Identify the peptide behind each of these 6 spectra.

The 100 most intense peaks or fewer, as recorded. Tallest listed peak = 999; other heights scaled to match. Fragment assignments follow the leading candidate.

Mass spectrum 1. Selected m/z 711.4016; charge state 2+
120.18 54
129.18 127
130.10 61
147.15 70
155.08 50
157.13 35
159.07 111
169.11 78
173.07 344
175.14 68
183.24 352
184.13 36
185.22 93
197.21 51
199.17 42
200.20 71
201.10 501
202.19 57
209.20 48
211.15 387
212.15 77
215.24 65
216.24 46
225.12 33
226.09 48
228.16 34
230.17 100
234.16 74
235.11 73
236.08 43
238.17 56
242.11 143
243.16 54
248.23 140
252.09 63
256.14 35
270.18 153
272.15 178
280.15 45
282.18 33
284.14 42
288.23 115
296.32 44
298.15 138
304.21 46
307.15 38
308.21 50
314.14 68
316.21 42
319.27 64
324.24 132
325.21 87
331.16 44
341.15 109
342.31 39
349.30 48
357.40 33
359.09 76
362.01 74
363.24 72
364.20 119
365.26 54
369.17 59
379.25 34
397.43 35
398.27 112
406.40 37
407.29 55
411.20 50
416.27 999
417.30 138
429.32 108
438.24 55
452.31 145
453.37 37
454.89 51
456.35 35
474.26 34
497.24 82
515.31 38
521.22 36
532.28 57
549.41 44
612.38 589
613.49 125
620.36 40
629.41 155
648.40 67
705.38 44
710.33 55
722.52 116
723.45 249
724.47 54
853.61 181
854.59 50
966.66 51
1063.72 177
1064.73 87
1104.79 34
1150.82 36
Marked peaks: 147.15 (y1) | 248.23 (y2) | 319.27 (y3) | 416.27 (y4) | 515.31 (y5) | 612.38 (y6) | 853.61 (y8) | 966.66 (y9) | 1063.72 (y10) | 201.10 (b2) | 272.15 (b3) | 359.09 (b4) | 456.35 (b5) | 129.18 (y1-H2O) | 230.17 (y2-H2O) | 398.27 (y4-H2O) | 497.24 (y5-H2O) | 722.52 (y7-H2O) | 723.45 (y7-NH3) | 183.24 (b2-H2O) | 341.15 (b4-H2O) | 438.24 (b5-H2O) | 173.07 (a2) | 331.16 (a4) | 417.30 (y4 isotope) | 613.49 (y6 isotope) | 724.47 (y7-NH3 isotope) | 854.59 (y8 isotope) | 1064.73 (y10 isotope)
Proposed peptide: AEASPIIQPVPATK [0.99]
Order not fixed by the main ion series: A1-E2, I7-Q8

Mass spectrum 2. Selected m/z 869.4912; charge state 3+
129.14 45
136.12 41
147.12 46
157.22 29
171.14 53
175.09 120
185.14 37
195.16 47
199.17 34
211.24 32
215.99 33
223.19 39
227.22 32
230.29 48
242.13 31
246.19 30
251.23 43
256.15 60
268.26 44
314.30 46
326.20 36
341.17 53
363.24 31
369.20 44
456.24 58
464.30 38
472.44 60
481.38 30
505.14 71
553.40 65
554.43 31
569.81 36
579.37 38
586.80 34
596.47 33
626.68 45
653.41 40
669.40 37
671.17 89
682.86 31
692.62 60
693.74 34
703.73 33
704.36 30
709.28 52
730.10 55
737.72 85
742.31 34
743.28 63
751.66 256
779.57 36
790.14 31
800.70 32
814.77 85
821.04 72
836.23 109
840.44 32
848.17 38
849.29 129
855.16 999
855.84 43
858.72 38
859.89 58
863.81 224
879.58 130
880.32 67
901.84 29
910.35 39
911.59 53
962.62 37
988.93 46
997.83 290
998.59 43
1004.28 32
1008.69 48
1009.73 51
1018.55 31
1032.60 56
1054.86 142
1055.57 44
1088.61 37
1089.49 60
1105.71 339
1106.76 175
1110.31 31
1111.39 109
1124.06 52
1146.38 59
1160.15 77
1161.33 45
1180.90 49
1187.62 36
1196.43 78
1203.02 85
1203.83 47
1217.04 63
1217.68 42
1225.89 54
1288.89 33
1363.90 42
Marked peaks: 175.09 (y1) | 814.77 (y8) | 911.59 (y9) | 1008.69 (y10) | 1105.71 (y11) | 879.58 (y18++) | 671.17 (y20+++) | 836.23 (y25+++) | 199.17 (b2) | 256.15 (b3) | 369.20 (b4) | 596.47 (b6) | 849.29 (b8) | 1187.62 (b12) | 751.66 (b15++) | 171.14 (a2) | 863.81 (p-H2O+++) | 1106.76 (y11 isotope)
Proposed peptide: TPGLLNPRPPSGSARPPPPVTSAALR [0.99]
Order not fixed by the main ion series: L5-N6, P7-R8, P9-G12, S13-R15, P19-L25

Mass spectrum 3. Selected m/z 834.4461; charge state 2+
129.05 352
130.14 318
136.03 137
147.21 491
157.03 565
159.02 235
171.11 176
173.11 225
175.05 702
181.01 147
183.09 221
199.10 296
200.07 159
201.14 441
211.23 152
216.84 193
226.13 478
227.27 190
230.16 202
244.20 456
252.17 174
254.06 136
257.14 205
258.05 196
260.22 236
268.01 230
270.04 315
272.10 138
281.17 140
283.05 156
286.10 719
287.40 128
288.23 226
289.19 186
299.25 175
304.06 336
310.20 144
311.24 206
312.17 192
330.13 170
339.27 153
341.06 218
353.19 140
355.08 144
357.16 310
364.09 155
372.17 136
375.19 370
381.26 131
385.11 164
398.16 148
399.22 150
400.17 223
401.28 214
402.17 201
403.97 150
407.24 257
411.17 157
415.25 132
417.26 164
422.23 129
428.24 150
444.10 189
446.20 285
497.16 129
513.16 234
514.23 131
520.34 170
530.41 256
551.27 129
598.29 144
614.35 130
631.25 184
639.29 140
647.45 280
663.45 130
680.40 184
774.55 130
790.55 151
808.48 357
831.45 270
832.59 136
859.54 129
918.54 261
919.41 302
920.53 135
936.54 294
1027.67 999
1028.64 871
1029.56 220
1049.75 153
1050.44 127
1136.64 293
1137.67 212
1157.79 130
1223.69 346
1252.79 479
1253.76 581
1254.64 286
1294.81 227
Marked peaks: 175.05 (y1) | 647.45 (y6) | 831.45 (y8) | 1027.67 (y10) | 1252.79 (y12) | 129.05 (b2) | 513.16 (b6) | 157.03 (y1-H2O) | 400.17 (y3-H2O) | 311.24 (b4-H2O) | 398.16 (b5-H2O) | 159.02 (immonium W) | 832.59 (y8 isotope)
Proposed peptide: AGISSPQPVALTGAGWR [0.90]
Order not fixed by the main ion series: A1-G2, I3-S5, P8-V9, A10-L11, T12-W16

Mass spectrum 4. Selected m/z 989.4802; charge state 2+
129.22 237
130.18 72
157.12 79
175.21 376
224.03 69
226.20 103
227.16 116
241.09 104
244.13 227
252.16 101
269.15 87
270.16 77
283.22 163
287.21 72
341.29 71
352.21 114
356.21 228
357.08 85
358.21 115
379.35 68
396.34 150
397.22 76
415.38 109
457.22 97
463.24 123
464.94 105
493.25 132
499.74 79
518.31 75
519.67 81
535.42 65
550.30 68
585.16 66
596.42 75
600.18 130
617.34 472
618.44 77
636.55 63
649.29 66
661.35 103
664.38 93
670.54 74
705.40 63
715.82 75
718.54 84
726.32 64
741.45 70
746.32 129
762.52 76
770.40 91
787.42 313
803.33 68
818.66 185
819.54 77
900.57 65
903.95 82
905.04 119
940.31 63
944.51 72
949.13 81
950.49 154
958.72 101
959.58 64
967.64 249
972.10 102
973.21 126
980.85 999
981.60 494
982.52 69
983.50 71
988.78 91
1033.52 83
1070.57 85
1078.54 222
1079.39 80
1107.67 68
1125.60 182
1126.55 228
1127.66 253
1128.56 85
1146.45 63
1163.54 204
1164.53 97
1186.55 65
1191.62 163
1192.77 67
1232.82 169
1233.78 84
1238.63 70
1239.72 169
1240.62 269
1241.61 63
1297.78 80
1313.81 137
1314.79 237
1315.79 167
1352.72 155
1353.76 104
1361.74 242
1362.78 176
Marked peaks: 175.21 (y1) | 518.31 (y4) | 787.42 (y7) | 900.57 (y8) | 1232.82 (y11) | 1361.74 (y12) | 415.38 (b3) | 617.34 (b5) | 746.32 (b6) | 803.33 (b7) | 950.49 (b8) | 1078.54 (b9) | 1191.62 (b10) | 157.12 (y1-H2O) | 287.21 (y2-NH3) | 269.15 (b2-NH3) | 129.22 (a1) | 980.85 (p-H2O++) | 618.44 (b5 isotope) | 1079.39 (b9 isotope) | 1192.77 (b10 isotope) | 1233.78 (y11 isotope) | 1362.78 (y12 isotope)
Proposed peptide: REESDEGFQIPATITER [0.99]
Order not fixed by the main ion series: R1-E3, S4-D5, P11-T13, I14-E16

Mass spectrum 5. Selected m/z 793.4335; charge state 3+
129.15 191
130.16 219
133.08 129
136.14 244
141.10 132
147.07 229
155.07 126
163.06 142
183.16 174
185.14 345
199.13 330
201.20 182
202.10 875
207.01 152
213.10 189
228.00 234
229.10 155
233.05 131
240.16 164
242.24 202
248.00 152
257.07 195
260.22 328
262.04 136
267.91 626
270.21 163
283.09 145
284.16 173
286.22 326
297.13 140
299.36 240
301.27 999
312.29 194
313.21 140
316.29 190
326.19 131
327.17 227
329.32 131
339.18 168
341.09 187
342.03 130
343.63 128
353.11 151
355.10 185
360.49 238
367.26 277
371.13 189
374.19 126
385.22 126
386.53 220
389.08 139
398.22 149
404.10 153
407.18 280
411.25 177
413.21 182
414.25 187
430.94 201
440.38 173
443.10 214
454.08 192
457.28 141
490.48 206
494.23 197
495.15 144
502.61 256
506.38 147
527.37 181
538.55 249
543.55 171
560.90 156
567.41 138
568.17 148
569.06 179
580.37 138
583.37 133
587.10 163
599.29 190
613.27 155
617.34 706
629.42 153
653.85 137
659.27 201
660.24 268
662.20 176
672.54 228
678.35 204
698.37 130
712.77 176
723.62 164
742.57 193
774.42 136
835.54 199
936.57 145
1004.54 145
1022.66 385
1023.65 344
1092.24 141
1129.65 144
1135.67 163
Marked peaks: 147.07 (y1) | 260.22 (y2) | 407.18 (y3) | 494.23 (y4) | 678.35 (y6) | 1022.66 (y10) | 1135.67 (y11) | 202.10 (b2) | 301.27 (b3) | 414.25 (b4) | 527.37 (b5) | 129.15 (y1-H2O) | 242.24 (y2-H2O) | 185.14 (b2-NH3) | 284.16 (b3-NH3)
Proposed peptide: SNVLLQGASQASSLGTSVLASFLK [0.99]
Order not fixed by the main ion series: S1-N2, Q6-S13, G15-V18, L19-A20

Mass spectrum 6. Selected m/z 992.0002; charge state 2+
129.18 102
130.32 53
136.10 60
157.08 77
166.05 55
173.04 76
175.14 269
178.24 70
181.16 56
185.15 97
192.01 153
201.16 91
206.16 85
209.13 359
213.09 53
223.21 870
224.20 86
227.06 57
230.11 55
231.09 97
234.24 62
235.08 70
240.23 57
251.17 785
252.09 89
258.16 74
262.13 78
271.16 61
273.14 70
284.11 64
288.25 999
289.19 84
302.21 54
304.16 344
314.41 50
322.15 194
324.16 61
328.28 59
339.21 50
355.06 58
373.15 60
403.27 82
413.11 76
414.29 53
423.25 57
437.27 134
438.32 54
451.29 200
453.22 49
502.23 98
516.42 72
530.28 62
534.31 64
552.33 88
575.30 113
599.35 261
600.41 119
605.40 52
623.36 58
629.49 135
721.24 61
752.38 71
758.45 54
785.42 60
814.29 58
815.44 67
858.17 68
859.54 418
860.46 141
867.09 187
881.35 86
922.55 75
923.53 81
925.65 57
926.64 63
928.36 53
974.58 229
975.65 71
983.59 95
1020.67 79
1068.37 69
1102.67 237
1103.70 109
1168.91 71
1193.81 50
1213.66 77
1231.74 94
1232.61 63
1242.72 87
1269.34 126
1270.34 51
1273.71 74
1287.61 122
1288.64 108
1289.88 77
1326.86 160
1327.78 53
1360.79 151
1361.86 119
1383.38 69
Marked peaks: 175.14 (y1) | 288.25 (y2) | 403.27 (y3) | 516.42 (y4) | 629.49 (y5) | 758.45 (y6) | 859.54 (y7) | 974.58 (y8) | 1102.67 (y9) | 1231.74 (y10) | 1360.79 (y11) | 867.09 (y15++) | 923.53 (y16++) | 251.17 (b2) | 322.15 (b3) | 451.29 (b4) | 552.33 (b5) | 623.36 (b6) | 752.38 (b7) | 881.35 (b8) | 157.08 (y1-H2O) | 271.16 (y2-NH3) | 1213.66 (y10-H2O) | 304.16 (b3-H2O) | 534.31 (b5-H2O) | 605.40 (b6-H2O) | 223.21 (a2) | 423.25 (a4) | 860.46 (y7 isotope) | 975.65 (y8 isotope) | 1103.70 (y9 isotope) | 1232.61 (y10 isotope) | 1361.86 (y11 isotope)
Proposed peptide: HLAETAEEKDTELLDLR [0.99]
Order not fixed by the main ion series: none

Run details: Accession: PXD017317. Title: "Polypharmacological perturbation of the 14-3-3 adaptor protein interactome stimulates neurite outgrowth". Material from Rattus norvegicus was analysed. E18 rat cortical neurons (7 DIV) lysed; GST-14-3-3ε WT or K49E pull-down with FC-A, FC-NCPC or ethanol; acid elution, tryptic digestion, StageTip desalting; nanoLC Orbitrap Fusion DDA, HCD, ion-trap MS2. The protein sample was treated with trypsin for digestion. The instrument used was Orbitrap Fusion. Fragment m/z values are accurate only to about 0.5.